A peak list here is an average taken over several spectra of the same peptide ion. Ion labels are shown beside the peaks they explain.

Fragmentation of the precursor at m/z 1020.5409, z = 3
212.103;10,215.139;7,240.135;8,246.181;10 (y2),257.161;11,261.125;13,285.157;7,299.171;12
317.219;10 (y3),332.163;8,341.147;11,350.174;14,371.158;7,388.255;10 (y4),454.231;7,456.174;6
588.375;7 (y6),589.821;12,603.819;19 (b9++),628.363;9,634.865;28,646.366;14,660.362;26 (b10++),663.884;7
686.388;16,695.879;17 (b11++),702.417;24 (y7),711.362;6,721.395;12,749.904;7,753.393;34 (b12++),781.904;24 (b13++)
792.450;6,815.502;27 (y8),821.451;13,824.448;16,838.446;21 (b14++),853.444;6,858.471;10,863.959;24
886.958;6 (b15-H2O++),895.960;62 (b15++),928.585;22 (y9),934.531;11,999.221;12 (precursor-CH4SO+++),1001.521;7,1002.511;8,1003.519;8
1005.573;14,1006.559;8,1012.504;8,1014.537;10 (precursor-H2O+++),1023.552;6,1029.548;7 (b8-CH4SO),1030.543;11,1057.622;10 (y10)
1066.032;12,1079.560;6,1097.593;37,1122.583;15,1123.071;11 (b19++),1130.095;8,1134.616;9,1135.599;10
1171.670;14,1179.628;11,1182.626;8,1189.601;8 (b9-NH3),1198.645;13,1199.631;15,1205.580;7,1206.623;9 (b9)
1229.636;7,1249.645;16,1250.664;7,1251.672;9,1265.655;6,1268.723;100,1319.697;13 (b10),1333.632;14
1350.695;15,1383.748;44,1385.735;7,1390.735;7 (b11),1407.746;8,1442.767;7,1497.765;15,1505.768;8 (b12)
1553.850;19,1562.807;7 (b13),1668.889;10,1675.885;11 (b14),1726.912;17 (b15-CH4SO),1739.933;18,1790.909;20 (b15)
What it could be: {"KLQQYREM(ox)LIADGIDPN(deam)ELLNSLAAVK": "98%"}
Modified residues: oxidation on M8 and deamidation on N17
Molecular formula: C134H223N35O44S
Explained intensity: 35%
Bond coverage: 15 of 26
Protein match: DNA-binding protein H-NS (hns, P0ACF8)

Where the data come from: The material is from Escherichia coli. Fragment ions were generated by HCD.